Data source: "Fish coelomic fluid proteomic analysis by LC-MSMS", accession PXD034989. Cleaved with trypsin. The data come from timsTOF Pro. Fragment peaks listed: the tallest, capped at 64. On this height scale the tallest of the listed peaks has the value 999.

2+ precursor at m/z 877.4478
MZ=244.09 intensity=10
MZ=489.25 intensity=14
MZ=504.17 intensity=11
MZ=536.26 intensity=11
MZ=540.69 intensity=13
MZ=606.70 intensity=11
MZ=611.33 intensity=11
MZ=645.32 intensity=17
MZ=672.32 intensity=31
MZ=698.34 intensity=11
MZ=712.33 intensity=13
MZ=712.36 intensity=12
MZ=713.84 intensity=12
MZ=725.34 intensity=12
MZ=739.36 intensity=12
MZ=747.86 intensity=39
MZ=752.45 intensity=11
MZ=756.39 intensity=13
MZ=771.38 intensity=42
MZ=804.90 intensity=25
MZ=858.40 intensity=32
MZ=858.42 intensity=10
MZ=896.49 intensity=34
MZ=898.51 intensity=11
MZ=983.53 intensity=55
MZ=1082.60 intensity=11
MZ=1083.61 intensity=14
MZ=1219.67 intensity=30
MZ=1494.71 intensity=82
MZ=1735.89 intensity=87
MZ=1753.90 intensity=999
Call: SGVYQHVSGSAVGGHAIK (prob. 90%)
PTMs: none; Chemical formula: C76H120N24O24; Precursor mass error: -5.5 ppm; Explained intensity: 82%; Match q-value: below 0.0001; Measured neutral mass: 1752.881 Da
Peaks accounted for: y8+ at 752.45, y10+ at 896.49, y11+ at 983.53, y12+ at 1082.60, y13+ at 1219.67, b6+ at 672.32, b7+ at 771.38, b8+ at 858.40, b15++ at 712.33, b16+ at 1494.71, b16++ at 747.86, prec+ at 1753.90, y12+ isotope at 1083.61